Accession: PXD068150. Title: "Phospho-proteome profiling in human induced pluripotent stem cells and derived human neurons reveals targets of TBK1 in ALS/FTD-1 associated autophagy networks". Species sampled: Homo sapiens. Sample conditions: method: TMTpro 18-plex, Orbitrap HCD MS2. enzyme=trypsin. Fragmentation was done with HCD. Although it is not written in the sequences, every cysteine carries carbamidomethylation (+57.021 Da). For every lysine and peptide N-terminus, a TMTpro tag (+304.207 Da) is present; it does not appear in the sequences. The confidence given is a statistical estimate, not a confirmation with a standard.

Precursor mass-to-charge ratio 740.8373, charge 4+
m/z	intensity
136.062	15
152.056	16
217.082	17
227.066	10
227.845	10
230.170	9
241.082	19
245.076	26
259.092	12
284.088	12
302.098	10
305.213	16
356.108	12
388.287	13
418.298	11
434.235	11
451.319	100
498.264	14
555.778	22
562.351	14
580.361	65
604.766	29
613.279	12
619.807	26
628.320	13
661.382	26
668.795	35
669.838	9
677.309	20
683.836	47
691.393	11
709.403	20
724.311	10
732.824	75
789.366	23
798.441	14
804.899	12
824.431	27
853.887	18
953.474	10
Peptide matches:
1. IQDHS[Phospho]QDQQIEGDEEDEEK | 99%
Mods: phosphorylation on S5 | Calculated mass: 2959.3217 Da | Error: -0.6 ppm | Matched intensity: 85% | Cleavages seen: 13 of 18 | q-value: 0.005 | Species: Homo sapiens | Cleavage: one end was not made by the enzyme
Interpreted peaks: 451.319 y1 | 732.824 b9^2+ | 580.361 y2 | 683.836 b9-98^2+ | 668.795 b8^2+ | 604.766 b7^2+ | 824.431 y4 | 661.382 b3 | 245.076 int. DE | 619.807 b8-98^2+ | 789.366 b10^2+ | 555.778 b7-98^2+ | 709.403 y3 | 241.082 int. EE-18 | 853.887 b11^2+ | 217.082 int. DE-28 | 305.213 cleaved tag | 498.264 b6-98^2+ | 562.351 y2-18 | 798.441 b4 | 259.092 int. EE | 804.899 b11-98^2+ | 284.088 int. EGD-18 | 418.298 b1 | 691.393 y3-18 | 434.235 b5-98^2+ | 302.098 int. EGD | 227.066 int. DE-18 | 953.474 y5 | 724.311 b9-17^2+